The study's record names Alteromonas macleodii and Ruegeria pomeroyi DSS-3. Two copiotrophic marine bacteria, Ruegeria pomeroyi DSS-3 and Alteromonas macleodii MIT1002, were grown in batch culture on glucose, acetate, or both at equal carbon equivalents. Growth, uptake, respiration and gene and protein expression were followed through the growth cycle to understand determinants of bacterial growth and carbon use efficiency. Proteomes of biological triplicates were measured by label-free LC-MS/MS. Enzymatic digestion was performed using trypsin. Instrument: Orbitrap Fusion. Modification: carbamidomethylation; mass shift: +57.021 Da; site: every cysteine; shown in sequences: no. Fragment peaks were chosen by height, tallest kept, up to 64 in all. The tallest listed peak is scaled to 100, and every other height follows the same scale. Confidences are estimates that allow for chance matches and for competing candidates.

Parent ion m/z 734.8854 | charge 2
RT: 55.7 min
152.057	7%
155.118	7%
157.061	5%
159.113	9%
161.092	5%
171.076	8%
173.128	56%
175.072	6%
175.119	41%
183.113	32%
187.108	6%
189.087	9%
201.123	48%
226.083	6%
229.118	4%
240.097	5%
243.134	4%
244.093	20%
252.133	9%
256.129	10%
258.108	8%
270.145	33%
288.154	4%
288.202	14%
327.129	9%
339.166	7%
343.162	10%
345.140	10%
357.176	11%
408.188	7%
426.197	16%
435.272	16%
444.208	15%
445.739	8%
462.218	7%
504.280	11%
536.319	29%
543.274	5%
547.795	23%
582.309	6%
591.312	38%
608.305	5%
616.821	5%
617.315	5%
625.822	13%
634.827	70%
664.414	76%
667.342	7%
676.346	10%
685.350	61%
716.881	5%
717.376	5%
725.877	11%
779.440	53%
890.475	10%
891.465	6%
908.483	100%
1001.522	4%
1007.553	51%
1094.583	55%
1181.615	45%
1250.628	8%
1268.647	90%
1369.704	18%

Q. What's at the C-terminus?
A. R, that is, arginine.

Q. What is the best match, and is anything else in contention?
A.
#1 VTSSSVEDKTFIR, firm

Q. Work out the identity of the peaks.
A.
- 157.061: int(SS-H2O)
- 159.113: int(SV-CO)
- 161.092: int(TS-CO)
- 171.076: int(TS-H2O)
- 173.128: a(2)
- 175.072: int(SS)
- 175.119: y(1)
- 183.113: b(2)-H2O
- 187.108: int(SV)
- 189.087: int(TS)
- 201.123: b(2)
- 229.118: int(VE)
- 270.145: b(3)-H2O
- 288.154: b(3)
- 288.202: y(2)
- 357.176: b(4)-H2O
- 435.272: y(3)
- 444.208: b(5)-H2O
- 445.739: y(7)-H2O++
- 462.218: b(5)
- 504.280: y(8)++
- 536.319: y(4)
- 543.274: b(6)-H2O
- 547.795: y(9)++
- 582.309: y(10)-H2O++
- 591.312: y(10)++
- 625.822: y(11)-H2O++
- 634.827: y(11)++
- 664.414: y(5)
- 676.346: y(12)-H2O++
- 685.350: y(12)++
- 725.877: prec-H2O++
- 779.440: y(6)
- 890.475: y(7)-H2O
- 908.483: y(7)
- 1007.553: y(8)
- 1094.583: y(9)
- 1181.615: y(10)
- 1250.628: y(11)-H2O
- 1268.647: y(11)
- 1369.704: y(12)

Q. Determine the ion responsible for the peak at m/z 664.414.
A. Peak at m/z 664.414, assigned y(5): the last 5 residues (KTFIR), charge 1+.